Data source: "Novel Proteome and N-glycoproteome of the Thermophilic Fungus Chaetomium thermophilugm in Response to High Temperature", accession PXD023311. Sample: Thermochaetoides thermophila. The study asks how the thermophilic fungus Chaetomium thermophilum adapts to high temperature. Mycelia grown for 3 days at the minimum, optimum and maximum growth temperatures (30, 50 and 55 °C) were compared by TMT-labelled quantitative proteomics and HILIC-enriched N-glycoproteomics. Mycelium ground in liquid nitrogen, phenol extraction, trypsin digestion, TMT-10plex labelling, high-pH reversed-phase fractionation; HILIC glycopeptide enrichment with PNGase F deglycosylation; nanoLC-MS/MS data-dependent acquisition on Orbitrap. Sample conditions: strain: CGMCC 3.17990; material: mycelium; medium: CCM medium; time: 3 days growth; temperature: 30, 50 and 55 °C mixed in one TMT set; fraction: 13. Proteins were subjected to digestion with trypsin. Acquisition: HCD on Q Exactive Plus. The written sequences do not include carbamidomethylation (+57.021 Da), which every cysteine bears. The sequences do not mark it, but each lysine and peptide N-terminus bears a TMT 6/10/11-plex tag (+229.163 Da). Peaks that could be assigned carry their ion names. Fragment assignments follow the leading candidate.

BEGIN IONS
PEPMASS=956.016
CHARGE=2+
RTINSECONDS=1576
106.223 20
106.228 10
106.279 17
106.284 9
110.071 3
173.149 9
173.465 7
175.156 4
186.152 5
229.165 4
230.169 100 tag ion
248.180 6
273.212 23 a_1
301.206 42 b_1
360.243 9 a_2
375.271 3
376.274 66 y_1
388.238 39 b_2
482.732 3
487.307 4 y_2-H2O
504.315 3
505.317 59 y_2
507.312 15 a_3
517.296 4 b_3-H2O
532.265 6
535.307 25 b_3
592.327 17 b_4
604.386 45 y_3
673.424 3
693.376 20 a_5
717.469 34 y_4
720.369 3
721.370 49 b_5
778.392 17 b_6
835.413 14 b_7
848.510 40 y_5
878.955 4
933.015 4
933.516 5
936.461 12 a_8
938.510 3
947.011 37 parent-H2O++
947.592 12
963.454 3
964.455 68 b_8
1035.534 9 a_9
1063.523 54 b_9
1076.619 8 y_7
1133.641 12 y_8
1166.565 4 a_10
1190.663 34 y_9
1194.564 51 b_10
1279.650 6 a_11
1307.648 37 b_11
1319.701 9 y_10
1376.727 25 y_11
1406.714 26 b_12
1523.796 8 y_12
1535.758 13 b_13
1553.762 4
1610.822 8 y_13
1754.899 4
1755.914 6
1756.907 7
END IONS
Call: ASFGEGGEVMLVEK
Est. probability: 0.99
Modified residues: only the fixed ones
Elemental formula: C79[13C]8H141N17[15N]2O26S
Explained intensity: 86%
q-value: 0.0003
Taxon: Chaetomium thermophilum